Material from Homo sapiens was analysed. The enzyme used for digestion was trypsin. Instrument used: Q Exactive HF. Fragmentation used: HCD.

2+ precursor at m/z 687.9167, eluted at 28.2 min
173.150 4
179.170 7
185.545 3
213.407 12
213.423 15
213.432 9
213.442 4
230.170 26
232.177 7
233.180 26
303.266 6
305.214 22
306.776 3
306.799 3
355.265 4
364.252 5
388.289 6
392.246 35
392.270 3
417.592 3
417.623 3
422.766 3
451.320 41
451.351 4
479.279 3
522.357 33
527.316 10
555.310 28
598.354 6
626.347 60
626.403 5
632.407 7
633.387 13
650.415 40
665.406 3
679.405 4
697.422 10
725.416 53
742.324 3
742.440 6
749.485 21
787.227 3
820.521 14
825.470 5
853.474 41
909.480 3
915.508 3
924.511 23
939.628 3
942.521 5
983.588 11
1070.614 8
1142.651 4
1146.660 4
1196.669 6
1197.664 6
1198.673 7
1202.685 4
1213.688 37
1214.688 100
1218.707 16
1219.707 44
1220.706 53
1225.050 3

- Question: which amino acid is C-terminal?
  Lysine, K.

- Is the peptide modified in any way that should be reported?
  Yes, the following: a TMTpro tag on the N-terminus and a TMTpro tag on K7.

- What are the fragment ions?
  [(305.214, "tag ion"), (364.252, "a1"), (392.246, "b1"), (451.320, "y1"), (522.357, "y2"), (527.316, "a2"), (555.310, "b2"), (598.354, "a3"), (626.347, "b3"), (632.407, "y3-18"), (633.387, "y3-17"), (650.415, "y3"), (679.405, "prec-17^2+"), (697.422, "a4"), (725.416, "b4"), (749.485, "y4"), (820.521, "y5"), (853.474, "b5"), (924.511, "b6"), (983.588, "y6")]

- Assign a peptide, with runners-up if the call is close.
  (tmtpro)-SYAVQAK(tmtpro) (99%)

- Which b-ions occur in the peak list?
  b1, b2, b3, b4, b5 and b6.

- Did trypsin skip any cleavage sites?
  Missed cleavages: none.

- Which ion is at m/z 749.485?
  The ion at m/z 749.485 is y4, corresponding to the last 4 residues (VQAK), charge 1+.